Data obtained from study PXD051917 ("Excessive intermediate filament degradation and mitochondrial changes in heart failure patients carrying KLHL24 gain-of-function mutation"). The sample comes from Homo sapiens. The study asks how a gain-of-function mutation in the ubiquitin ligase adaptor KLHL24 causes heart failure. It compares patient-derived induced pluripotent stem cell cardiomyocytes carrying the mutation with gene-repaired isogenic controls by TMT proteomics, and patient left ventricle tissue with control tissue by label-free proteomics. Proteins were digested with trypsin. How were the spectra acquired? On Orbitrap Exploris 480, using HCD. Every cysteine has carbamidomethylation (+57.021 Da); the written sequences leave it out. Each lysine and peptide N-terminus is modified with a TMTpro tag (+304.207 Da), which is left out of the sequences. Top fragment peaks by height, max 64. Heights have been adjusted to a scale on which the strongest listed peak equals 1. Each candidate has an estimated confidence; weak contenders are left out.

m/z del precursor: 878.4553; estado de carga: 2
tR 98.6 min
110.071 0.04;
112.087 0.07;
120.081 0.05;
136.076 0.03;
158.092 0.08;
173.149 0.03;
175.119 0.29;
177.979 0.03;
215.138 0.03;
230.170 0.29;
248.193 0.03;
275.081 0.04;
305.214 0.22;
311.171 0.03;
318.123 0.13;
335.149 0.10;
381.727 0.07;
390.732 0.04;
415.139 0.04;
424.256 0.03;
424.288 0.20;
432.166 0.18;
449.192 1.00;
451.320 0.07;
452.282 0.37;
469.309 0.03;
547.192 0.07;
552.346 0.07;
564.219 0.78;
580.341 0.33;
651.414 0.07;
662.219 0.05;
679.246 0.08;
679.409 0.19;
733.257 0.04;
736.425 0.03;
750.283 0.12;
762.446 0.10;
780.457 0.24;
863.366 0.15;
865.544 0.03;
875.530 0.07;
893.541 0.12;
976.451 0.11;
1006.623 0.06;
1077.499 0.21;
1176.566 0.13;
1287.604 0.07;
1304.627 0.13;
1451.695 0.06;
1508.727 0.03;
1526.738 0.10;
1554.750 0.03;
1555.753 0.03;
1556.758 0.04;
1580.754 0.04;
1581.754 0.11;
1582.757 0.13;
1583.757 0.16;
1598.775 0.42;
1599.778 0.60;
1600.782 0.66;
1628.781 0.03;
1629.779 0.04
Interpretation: FQVTIIADDNCR, probability 99%
Modified residues: only the fixed ones
Theoretical neutral mass: 1754.8946 Da
Precursor error: +0.8 ppm
Share of listed intensity explained: 65%
Cleavages seen: 11 of 11
Source protein: Popeye domain-containing protein 1 (POPDC1, Q8NE79)
Protein's organism: Homo sapiens
Precursor neutral mass: 1754.896 Da
Ion assignments: 112.087 imm(R-NH3); 120.081 imm(F); 158.092 y1-NH3; 175.119 y1; 215.138 int(TI); 275.081 int(NC); 305.214 cleaved tag; 318.123 y2-NH3; 335.149 y2; 424.288 a1; 432.166 y3-NH3; 449.192 y3; 452.282 b1; 547.192 y4-NH3; 552.346 a2; 564.219 y4; 580.341 b2; 651.414 a3; 662.219 y5-NH3; 679.246 y5; 679.409 b3; 733.257 y6-NH3; 750.283 y6; 762.446 b4-H2O; 780.457 b4; 863.366 y7; 865.544 a5; 875.530 b5-H2O; 893.541 b5; 976.451 y8; 1006.623 b6; 1077.499 y9; 1176.566 y10; 1287.604 y11-NH3; 1304.627 y11